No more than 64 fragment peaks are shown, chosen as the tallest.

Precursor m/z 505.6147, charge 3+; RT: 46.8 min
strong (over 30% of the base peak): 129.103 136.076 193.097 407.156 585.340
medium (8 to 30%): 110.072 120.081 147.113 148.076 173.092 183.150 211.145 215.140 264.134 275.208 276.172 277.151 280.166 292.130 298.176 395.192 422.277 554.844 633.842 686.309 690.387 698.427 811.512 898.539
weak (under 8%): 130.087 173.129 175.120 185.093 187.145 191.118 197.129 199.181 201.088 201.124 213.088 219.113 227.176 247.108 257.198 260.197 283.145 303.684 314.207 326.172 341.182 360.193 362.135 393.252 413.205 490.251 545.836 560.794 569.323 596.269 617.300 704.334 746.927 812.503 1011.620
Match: [Carbamidomethyl]-YADPLSLIYFKK
Chance of being right: 0.70
Precursor neutral mass: 1513.822 Da
What each peak is: 147.113 y1 | 275.208 y2 | 422.277 y3 | 585.340 y4 | 698.427 y5 | 811.512 y6 | 898.539 y7 | 1011.620 y8 | 554.844 y9(2+) | 292.130 b2 | 407.156 b3 | 617.300 b5 | 704.334 b6 | 129.103 y1-18 | 130.087 y1-17 | 257.198 y2-18 | 545.836 y9-18(2+) | 686.309 b6-18 | 193.097 a1 | 264.134 a2 | 173.129 int. LS-28 | 183.150 int. PL-28 | 185.093 int. DP-28 | 199.181 int. LI-28 | 201.124 int. LS | 211.145 int. PL | 213.088 int. DP | 227.176 int. LI | 276.172 int. FK | 280.166 int. PLS-18 | 298.176 int. PLS | 314.207 int. LSL | 326.172 int. DPL | 413.205 int. DPLS | 120.081 immonium F | 136.076 immonium Y

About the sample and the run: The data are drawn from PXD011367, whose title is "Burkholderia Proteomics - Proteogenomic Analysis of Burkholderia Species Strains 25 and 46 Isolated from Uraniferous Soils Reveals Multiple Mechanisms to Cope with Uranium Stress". Source species: Burkholderia sp. H5.7(2011). Conditions of this sample: strain: SRS-46; genome: SAMN08567954; material: cells; treatment: uranyl nitrate; dose: 1000 µM uranium; time: 1 day; medium: 4 M medium with 0.04% yeast extract. Proteins were cut into peptides with trypsin. Instrument = Q Exactive.